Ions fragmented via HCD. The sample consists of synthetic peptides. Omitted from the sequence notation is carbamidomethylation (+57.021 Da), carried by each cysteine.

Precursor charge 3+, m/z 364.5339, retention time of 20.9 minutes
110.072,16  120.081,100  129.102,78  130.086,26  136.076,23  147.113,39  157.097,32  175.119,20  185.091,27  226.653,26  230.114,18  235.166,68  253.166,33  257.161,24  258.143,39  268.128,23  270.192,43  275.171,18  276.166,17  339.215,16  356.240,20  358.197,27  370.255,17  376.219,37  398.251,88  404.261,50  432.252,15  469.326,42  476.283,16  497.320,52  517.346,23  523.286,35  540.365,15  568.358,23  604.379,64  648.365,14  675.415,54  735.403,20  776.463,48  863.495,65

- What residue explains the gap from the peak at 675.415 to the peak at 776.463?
  The step is 101.048; threonine (T) has residue mass 101.048 and matches it.

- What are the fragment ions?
  129.10 -> y1-H2O, 130.09 -> y1-NH3, 147.11 -> y1, 404.26 -> y3, 432.25 -> y8++, 517.35 -> y4, 604.38 -> y5, 675.42 -> y6, 776.46 -> y7, 863.50 -> y8

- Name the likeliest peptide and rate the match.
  {"MPSTASLTRK": "confident, 99%"}